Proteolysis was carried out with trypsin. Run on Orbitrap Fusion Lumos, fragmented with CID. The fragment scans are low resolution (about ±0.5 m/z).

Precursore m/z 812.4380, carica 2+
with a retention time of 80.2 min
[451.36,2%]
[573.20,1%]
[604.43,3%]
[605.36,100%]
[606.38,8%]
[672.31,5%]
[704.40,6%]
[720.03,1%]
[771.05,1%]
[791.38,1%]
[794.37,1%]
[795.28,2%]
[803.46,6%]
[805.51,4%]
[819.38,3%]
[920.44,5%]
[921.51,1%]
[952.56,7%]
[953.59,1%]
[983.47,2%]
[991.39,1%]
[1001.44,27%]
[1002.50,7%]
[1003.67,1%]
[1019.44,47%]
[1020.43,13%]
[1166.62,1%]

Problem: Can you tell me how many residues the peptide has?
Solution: 12 amino acid residues.

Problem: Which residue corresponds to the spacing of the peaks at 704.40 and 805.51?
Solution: The step is 101.11; threonine (T) has residue mass 101.05 and matches it.

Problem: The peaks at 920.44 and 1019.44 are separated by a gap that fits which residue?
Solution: The gap is 99.00, which matches valine (V), residue mass 99.07.

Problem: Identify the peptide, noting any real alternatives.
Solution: DWGVDVFTVPGK[TMTpro]
Chance of being right: 99%
Other contenders: none

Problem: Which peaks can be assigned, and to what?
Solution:
y1: 451.36
b5: 573.20
y3: 605.36
y3 isotope: 606.38
b6: 672.31
y4: 704.40
precursor-18^2: 803.46
y5: 805.51
b7: 819.38
b8: 920.44
b8 isotope: 921.51
y6: 952.56
y6 isotope: 953.59
b9-18: 1001.44
b9-18 isotope: 1002.50
b9: 1019.44
b9 isotope: 1020.43

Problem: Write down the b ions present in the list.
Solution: b5, b6, b7, b8 and b9.

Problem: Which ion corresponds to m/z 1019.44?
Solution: The annotation at m/z 1019.44 is b9, which stands for the first 9 residues (DWGVDVFTV), charge 1+.

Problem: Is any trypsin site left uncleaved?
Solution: Missed sites: 0.